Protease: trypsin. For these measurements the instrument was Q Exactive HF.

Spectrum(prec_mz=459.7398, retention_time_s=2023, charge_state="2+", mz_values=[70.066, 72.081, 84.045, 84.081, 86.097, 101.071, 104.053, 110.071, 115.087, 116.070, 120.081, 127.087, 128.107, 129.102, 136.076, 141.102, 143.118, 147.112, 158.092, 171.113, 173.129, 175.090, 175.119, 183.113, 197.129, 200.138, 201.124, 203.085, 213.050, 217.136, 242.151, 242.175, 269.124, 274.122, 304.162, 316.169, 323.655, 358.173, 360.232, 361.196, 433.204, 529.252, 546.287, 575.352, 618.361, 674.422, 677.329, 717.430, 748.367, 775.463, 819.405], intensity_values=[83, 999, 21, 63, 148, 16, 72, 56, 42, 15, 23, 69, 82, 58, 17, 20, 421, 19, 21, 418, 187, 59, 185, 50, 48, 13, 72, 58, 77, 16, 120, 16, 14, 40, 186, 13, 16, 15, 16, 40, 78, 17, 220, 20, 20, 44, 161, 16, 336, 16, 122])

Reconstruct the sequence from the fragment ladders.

Since the precursor at m/z 459.7398 has charge 2+, its neutral mass is 917.465 Da.

The y series is read from the C-terminus and starts from water plus a proton (19.018):
y1 175.119: +156.101 = R
y2 304.162: +129.043 = E
y3 433.204: +129.042 = E
y4 546.287: +113.083 = L/I
y5 677.329: +131.042 = M
y6 748.367: +71.038 = A
y7 819.405: +71.038 = A
Whole peptide (MH+) minus the last y ion: 99.07 = V

b ladder from the N-terminus, baseline proton = 1.007:
b2 171.113: +170.106 = a gap that fits A + V, or G + L/I (order open)
b3 242.151: +71.038 = A

Assigned peptide VAAMLEER, theoretical mass 917.464 Da. The masses do not tell L from I, so that choice is not read from the ladders.

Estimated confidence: 99%
Labelled peaks:
72.08: Imm-V
84.05: Imm-E-H2O
86.10: Imm-L/I
104.05: Imm-M
143.12: a2
158.09: y1-NH3
171.11: b2
175.09: internal-AM-CO
175.12: y1
203.09: internal-AM
242.15: b3
274.12: internal-AAM
304.16: y2
316.17: internal-AML
433.20: y3
546.29: y4
677.33: y5
748.37: y6
819.41: y7